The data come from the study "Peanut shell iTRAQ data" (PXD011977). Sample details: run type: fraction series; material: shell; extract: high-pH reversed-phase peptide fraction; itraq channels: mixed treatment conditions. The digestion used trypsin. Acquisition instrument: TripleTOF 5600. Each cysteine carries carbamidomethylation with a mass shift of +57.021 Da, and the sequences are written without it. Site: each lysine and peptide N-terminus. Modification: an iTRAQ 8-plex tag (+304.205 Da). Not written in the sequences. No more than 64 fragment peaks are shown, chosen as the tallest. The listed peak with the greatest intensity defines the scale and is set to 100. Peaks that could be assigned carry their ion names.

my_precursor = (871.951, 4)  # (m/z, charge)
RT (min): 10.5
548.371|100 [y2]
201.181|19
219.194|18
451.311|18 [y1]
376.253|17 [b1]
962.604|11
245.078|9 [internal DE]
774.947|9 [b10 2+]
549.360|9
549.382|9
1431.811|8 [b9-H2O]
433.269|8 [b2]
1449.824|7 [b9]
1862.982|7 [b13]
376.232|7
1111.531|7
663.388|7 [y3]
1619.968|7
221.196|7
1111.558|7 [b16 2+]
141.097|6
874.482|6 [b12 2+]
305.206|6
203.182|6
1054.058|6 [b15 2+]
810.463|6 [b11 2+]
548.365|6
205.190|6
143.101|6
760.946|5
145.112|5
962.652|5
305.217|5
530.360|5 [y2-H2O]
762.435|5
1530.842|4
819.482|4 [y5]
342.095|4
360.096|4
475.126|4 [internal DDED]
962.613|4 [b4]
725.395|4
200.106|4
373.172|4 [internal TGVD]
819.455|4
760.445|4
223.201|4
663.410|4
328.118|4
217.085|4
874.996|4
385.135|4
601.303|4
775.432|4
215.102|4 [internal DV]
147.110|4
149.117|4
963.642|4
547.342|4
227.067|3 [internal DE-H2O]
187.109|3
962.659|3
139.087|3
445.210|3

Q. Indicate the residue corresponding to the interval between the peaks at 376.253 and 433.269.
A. It works out to 57.016, which fits glycine (G) (residue mass 57.021).

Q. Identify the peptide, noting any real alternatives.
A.
#1 AGPKPESSSVAQDDEDVDETGVDPK | 0.99

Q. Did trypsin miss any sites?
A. Missed sites: 0.

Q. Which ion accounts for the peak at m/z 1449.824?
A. You are looking at b9 at m/z 1449.824, which corresponds to the first 9 residues (AGPKPESSS), charge 1+.